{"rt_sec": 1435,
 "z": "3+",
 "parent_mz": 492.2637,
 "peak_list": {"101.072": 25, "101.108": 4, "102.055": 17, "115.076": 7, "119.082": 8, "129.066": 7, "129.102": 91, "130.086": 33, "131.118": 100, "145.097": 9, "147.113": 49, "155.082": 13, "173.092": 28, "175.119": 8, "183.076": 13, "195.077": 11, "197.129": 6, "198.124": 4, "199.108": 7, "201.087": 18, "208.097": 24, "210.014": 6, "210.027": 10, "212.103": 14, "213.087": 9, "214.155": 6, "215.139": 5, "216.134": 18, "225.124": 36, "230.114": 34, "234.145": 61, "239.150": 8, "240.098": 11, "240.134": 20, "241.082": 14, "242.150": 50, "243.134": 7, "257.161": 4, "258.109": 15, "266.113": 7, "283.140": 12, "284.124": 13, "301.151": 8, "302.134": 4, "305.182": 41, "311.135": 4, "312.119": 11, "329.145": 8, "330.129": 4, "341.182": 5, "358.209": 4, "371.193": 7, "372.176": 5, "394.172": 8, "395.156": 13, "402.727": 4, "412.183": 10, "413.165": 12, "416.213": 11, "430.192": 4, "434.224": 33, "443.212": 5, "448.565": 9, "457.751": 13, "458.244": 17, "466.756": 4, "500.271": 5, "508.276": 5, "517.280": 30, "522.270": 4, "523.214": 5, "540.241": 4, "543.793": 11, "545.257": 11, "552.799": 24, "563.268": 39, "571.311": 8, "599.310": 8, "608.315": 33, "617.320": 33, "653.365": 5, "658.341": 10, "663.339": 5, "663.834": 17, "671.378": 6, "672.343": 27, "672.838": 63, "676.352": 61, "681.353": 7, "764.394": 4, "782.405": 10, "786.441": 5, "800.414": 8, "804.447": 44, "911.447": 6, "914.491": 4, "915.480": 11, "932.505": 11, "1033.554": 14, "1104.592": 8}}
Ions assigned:
y1 +K: 147.113
y2 +S: 234.145
y3 +A: 305.182
y4 +E: 434.224
y5 +E: 563.268
y6 +L: 676.352
y7 +K: 804.447
y7^2: 402.727
y8 +Q: 932.505
y8^2: 466.756
y9 +T: 1033.554
y9^2: 517.280
y10 +A: 1104.592
y10^2: 552.799
y11^2 +E: 617.320
y12^2 +Q: 681.353
b2 +LQ: 242.150
b3 +E: 371.193
y1-18: 129.102
y1-17: 130.086
y2-18: 216.134
y4-18: 416.213
y5-18: 545.257
y6-18: 658.341
y7-18: 786.441
y8-18: 914.491
y8-17: 915.480
y8-18^2: 457.751
y8-17^2: 458.244
y9-18^2: 508.276
y10-18^2: 543.793
y11-18^2: 608.315
y12-18^2: 672.343
y12-17^2: 672.838
b2-17: 225.124
b7-17: 782.405
a2: 214.155
int(AT-28): 145.097
int(AT-18): 155.082
int(AT): 173.092
int(EA-18): 183.076
int(EA): 201.087
int(TQ-18): 212.103
int(LE-28): 215.139
int(TQ): 230.114
int(QE-18): 240.098
int(LE): 243.134
int(QK): 257.161
int(QE): 258.109
int(ATQ-18): 283.140
int(EAT-18): 284.124
int(ATQ): 301.151
int(EAT): 302.134
int(QEA-18): 311.135
int(EEA-18): 312.119
int(QEA): 329.145
int(EEA): 330.129
int(TQK): 358.209
int(LEE): 372.176
int(QEAT): 430.192
int(LEEA): 443.212
int(KLEE): 500.271
imm Q: 101.072
imm K: 101.108
imm E: 102.055
Proposed sequence: LQEATQKLEEASK [0.99]
Elemental formula: C62H107N17O24 | Error: +1.2 ppm | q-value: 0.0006 | Neutral mass: 1473.769 Da

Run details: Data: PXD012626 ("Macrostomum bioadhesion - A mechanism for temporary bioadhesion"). The sample was sourced from Macrostomum lignano. Sample details: strain: DV1. Digestion enzyme: trypsin. Data were collected with HCD fragmentation on Q Exactive.